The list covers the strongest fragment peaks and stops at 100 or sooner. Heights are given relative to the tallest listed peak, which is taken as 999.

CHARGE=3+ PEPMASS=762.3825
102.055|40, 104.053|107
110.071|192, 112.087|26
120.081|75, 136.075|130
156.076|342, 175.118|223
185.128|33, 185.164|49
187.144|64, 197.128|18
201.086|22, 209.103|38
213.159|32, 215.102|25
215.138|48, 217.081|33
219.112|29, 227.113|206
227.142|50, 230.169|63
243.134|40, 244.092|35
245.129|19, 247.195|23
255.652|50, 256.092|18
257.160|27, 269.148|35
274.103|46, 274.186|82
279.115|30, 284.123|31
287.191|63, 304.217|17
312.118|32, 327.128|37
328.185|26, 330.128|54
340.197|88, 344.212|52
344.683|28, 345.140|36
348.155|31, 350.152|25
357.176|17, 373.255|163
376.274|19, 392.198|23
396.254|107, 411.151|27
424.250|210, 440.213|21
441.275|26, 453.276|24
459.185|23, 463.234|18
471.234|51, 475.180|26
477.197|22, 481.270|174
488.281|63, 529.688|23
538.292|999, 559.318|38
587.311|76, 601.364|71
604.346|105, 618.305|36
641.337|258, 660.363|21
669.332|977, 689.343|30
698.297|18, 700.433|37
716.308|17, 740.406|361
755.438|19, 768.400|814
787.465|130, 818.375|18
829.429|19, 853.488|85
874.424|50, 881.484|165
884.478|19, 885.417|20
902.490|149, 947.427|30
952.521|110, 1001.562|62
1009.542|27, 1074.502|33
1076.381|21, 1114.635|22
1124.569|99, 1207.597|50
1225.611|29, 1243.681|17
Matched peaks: 102.055 imm. E, 104.053 imm. M, 110.071 imm. H, 120.081 imm. F, 156.076 y1, 185.128 internal IA, 185.164 internal VI-28, 187.144 internal TI-28, 197.128 internal TI-18, 201.086 internal EA, 209.103 y2-18, 213.159 internal VI, 215.138 internal TI, 217.081 internal DT, 219.112 internal AF, 227.113 y2, 230.169 cleaved tag, 243.134 internal IE, 244.092 internal AGD, 245.129 internal ML, 256.092 internal GDT-18, 274.103 internal GDT, 279.115 internal FM, 312.118 internal EEA-18, 330.128 internal EEA, 340.197 y3, 344.212 b1, 345.140 internal AGDT, 348.155 internal EAF, 350.152 internal AFM, 357.176 internal IAGD, 392.198 internal FML, 453.276 a2, 463.234 internal AFML, 471.234 y4, 477.197 internal EEAF, 481.270 b2, 538.292 b3, 618.305 y5, 641.337 a4, 669.332 b4, 689.343 y6, 740.406 a5, 768.400 b5, 853.488 a6, 874.424 y16(2+), 881.484 b6, 947.427 y8, 952.521 b7, 1009.542 b8, 1124.569 b9, 1207.597 b10-18, 1225.611 b10
Candidates, best first:
#1 [TMT6plex]-NHGMVIAGDTIEEAFMLAH - 99%
Modified residues: a TMT 6/10/11-plex tag on the N-terminus; Elemental formula: C97[13C]4H158N25[15N]O30S2; Theoretical neutral mass: 2284.1183 Da; Intensity explained: 72%; Backbone bonds with an ion: 17 of 18; Protein match: Class II aldolase/adducin N-terminal domain-containing protein (NEMVEDRAFT_v1g99928, A7S0I1); Position in protein: 244-262; Neutral mass: 2284.126 Da; Order not shown by the fragments: none

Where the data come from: The material is from Nematostella vectensis. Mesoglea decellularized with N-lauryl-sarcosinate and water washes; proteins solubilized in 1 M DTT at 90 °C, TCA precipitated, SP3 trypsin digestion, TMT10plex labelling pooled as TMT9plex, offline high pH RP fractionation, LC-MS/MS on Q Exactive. Experimental condition: material: decellularized mesoglea (extracellular matrix). Cleaved with trypsin. Acquired on Q Exactive.